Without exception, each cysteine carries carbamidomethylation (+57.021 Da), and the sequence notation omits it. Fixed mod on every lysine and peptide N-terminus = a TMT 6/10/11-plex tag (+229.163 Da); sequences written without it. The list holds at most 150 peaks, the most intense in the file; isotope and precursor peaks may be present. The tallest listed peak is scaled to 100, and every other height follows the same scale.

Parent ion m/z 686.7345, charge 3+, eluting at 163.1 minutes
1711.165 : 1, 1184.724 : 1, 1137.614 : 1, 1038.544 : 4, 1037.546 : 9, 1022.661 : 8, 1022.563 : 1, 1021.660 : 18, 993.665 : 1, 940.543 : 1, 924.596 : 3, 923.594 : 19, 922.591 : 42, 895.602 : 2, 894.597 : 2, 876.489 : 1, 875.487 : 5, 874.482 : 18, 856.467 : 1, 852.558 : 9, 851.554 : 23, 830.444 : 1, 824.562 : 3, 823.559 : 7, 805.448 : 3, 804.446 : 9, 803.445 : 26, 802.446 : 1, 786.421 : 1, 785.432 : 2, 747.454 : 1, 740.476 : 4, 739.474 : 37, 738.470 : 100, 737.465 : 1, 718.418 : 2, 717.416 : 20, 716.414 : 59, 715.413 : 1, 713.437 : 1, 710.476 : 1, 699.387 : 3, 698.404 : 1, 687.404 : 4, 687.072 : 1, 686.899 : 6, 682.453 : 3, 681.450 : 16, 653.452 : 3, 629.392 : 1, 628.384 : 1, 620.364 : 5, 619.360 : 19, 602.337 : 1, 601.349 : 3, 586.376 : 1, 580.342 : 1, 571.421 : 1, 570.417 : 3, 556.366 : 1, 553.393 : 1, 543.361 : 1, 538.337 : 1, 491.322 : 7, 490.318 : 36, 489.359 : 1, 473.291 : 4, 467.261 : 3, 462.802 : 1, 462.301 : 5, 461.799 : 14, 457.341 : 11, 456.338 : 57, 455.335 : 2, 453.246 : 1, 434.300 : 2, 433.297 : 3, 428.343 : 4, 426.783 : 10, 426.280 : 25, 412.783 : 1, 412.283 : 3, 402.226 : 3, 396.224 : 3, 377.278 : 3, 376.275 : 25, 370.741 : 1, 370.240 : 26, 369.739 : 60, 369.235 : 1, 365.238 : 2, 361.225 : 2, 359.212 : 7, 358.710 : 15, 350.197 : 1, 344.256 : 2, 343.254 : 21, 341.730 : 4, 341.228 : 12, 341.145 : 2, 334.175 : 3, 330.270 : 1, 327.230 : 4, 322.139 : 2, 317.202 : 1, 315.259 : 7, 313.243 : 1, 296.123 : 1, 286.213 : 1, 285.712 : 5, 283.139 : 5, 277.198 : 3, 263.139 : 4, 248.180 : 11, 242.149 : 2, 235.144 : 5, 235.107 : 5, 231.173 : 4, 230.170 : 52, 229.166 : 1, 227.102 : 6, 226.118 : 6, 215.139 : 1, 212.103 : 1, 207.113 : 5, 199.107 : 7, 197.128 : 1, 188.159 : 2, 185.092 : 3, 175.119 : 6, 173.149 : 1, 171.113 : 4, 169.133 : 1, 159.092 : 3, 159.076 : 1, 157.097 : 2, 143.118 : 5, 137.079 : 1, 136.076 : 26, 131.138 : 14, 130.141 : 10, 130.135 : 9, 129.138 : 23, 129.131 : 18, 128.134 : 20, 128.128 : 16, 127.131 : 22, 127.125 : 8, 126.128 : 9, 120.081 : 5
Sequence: LLPQGLAVYASPENK
Probability: 90%
Not ruled out: none
Mods: only the fixed ones; Share of listed intensity explained: 79%; Backbone bonds with an ion: 14 of 14; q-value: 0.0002; Protein: Large ribosomal subunit protein bL9m (MRPL9, Q9BYD2); Protein's organism: Homo sapiens; Order taken from the database: none
Fragment assignments: 126.13 is tag reporter; 127.13 is tag reporter; 127.13 is tag reporter; 128.13 is tag reporter; 128.13 is tag reporter; 129.13 is tag reporter; 129.14 is tag reporter; 130.14 is tag reporter; 130.14 is tag reporter; 131.14 is tag reporter; 136.08 is Imm-Y; 137.08 is Imm-Y M+1; 143.12 is GL-CO internal; 157.10 is SP-CO internal; 159.08 is AS internal; 171.11 is GL internal; 185.09 is SP internal; 199.11 is PE-CO internal; 207.11 is YA-CO internal; 226.12 is PQ internal; 227.10 is PE internal; 230.17 is intact tag; 231.17 is intact tag M+1; 235.11 is YA internal; 235.14 is VY-CO internal; 242.15 is GLA internal; 263.14 is VY internal; 283.14 is PQG internal; 315.26 is a1; 322.14 is YAS internal; 334.18 is AVY internal; 341.15 is PEN internal; 343.25 is b1; 344.26 is b1 M+1; 350.20 is y4-NH3++; 358.71 is y4++; 359.21 is y4++ M+1; 376.28 is y1; 377.28 is y1 M+1; 396.22 is LPQG internal; 402.23 is y5++; 428.34 is a2; 456.34 is b2; 457.34 is b2 M+1; 467.26 is PQGLA internal; 473.29 is y2-NH3; 490.32 is y2; 491.32 is y2 M+1; 553.39 is b3; 601.35 is y3-H2O; 602.34 is y3-NH3; 619.36 is y3; 620.36 is y3 M+1; 653.45 is a4; 681.45 is b4; 682.45 is b4 M+1; 698.40 is y4-H2O; 699.39 is y4-NH3; 710.48 is a5; 716.41 is y4; 717.42 is y4 M+1; 718.42 is y4 M+2; 738.47 is b5; 739.47 is b5 M+1; 740.48 is b5 M+2; 785.43 is y5-H2O; 786.42 is y5-NH3; 803.45 is y5; 804.45 is y5 M+1; 805.45 is y5 M+2; 823.56 is a6; 824.56 is a6 M+1; 851.55 is b6; 852.56 is b6 M+1; 856.47 is y6-H2O; 874.48 is y6; 875.49 is y6 M+1; 876.49 is y6 M+2; 894.60 is a7; 895.60 is a7 M+1; 922.59 is b7; 923.59 is b7 M+1; 924.60 is b7 M+2; 993.67 is a8; 1021.66 is b8; 1022.66 is b8 M+1; 1037.55 is y7; 1038.54 is y7 M+1; 1184.72 is b9

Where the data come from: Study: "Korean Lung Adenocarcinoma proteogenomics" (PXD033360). Origin (species): Homo sapiens. Sample details: material: lung tissue; clinical group: never-smoker lung adenocarcinoma without EGFR or ALK alteration; extract: tryptic peptides, high-pH reversed-phase fraction, global proteome; fraction: 21. enzyme=trypsin. Instrument = Q Exactive; fragmentation = HCD.